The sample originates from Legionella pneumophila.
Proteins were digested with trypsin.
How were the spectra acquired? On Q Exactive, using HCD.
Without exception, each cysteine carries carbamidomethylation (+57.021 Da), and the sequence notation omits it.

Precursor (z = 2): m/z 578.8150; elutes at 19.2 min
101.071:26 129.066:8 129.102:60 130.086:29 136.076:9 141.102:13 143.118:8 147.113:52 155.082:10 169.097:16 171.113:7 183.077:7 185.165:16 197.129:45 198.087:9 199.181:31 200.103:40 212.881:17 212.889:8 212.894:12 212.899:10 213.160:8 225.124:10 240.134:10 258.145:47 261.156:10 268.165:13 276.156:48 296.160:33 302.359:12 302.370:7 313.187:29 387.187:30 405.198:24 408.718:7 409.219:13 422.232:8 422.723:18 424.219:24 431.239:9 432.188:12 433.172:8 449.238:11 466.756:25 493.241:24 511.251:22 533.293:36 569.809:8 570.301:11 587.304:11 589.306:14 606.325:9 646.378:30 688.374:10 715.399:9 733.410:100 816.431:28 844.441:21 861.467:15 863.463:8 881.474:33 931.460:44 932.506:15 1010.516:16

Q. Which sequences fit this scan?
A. [Gln->pyro-Glu]-QIAQSLKEEK
Conf.: almost certain, 99%
Other candidates: n/a

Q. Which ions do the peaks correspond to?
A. 733.410 y6 | 129.102 y1-H2O | 147.113 y1 | 276.156 y2 | 258.145 y2-H2O | 197.129 a2 | 200.103 internal-AQ | 533.293 y4 | 296.160 b3 | 881.474 b8 | 387.187 y3-H2O | 646.378 y5 | 130.086 y1-NH3 | 313.187 internal-IAQ | 101.071 imm(Q) | 466.756 y8²⁺ | 493.241 b5-H2O | 424.219 b4 | 405.198 y3 | 511.251 b5 | 844.441 y7-NH3 | 422.723 y7-NH3²⁺ | 1010.516 b9 | 861.467 y7 | 932.506 y8 | 268.165 a3 | 570.301 prec-NH3²⁺ | 225.124 b2 | 606.325 b6-H2O | 431.239 y7²⁺ | 715.399 y6-H2O | 422.232 y7-H2O²⁺ | 863.463 b8-H2O | 569.809 prec-H2O²⁺
Likely co-fragmented peptide: LIDGAVVNGSGR, 2+, precursor 579.32. Ions: 589.306 y6 | 688.374 y7 | 816.431 y9 | 931.460 y10